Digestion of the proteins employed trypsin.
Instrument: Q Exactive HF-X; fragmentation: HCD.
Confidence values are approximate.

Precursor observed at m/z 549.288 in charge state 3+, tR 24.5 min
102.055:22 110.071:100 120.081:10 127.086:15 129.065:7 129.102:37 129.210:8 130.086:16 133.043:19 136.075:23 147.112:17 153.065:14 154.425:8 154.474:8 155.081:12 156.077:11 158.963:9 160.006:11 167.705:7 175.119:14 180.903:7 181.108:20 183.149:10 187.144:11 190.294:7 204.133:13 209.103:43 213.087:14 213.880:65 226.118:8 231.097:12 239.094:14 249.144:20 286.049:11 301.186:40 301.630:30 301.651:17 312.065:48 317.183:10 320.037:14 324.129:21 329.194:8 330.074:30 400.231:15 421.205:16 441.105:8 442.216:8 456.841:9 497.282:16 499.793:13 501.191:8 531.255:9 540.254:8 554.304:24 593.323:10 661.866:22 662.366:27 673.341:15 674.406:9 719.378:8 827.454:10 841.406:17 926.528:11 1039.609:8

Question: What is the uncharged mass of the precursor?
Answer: 1644.842 Da, the result of (m/z minus 1.00728) times 3.

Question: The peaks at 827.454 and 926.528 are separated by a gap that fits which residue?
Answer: The residue matching the gap of 99.074 is valine (V), residue mass 99.068.

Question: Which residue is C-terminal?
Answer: Lysine (K)

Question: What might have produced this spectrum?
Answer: HADPN(deam)ALVRPLC(cam)PGK
Confidence: 95%
Also possible: none found

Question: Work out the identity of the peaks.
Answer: Imm-H at 110.07, y1-H2O at 129.10, y1-NH3 at 130.09, Imm-C(cam) at 133.04, y1 at 147.11, a2 at 181.11, y2 at 204.13, b2 at 209.10, y3 at 301.19, b3 at 324.13, b11^2 at 593.32, y12^2 at 661.87, y12^2+i at 662.37, b12^2 at 673.34, y13^2 at 719.38, y7 at 827.45, y8 at 926.53, y9 at 1039.61